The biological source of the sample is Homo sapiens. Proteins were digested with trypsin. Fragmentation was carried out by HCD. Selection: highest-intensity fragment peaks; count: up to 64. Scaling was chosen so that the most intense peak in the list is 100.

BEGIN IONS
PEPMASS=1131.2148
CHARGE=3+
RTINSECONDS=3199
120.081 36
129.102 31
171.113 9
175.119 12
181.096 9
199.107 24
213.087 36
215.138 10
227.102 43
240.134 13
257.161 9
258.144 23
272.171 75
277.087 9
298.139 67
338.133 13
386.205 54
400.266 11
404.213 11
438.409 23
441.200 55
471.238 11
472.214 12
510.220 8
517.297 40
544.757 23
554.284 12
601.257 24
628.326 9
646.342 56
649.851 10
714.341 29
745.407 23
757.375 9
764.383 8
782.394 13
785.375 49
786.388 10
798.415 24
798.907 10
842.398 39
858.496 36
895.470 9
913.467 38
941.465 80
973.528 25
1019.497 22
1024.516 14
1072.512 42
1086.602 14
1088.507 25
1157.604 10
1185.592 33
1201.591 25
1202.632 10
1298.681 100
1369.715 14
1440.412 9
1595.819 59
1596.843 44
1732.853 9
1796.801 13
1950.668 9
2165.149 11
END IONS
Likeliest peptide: AERDELAGVM(+15.99)IFSTMEPEAPDLDLVEIEQK
ID confidence: favoured
Competing matches: AERDELAGVMIFSTM(+15.99)EPEAPDLDLVEIEQK (outside chance)
Too few site-determining ions to place the modification firmly.
Protein: Sorting nexin-9 (SNX9, Q9Y5X1)
Organism: Homo sapiens
Ion assignments, taking the likeliest candidate: 120.08 is imm F; 129.10 is y1-H2O; 199.11 is internal EP-CO; 213.09 is internal PD; 227.10 is internal EP; 257.16 is y2-H2O; 258.14 is y2-NH3; 298.14 is internal PEA; 386.21 is y3-H2O; 404.21 is y3; 441.20 is internal PDLD; 471.24 is b9++; 472.21 is b4; 510.22 is internal PEAPD; 517.30 is y4; 544.76 is b10++; 554.28 is internal PDLDL; 601.26 is b5; 628.33 is y5-H2O; 646.34 is y5; 649.85 is y11++; 714.34 is b6; 745.41 is y6; 785.38 is b7; 798.42 is y14++; 842.40 is b8; 858.50 is y7; 913.47 is a9; 941.47 is b9; 973.53 is y8; 1086.60 is y9; 1088.51 is b10; 1201.59 is b11; 1298.68 is y11; 1369.72 is y12; 1595.82 is y14; 1796.80 is b16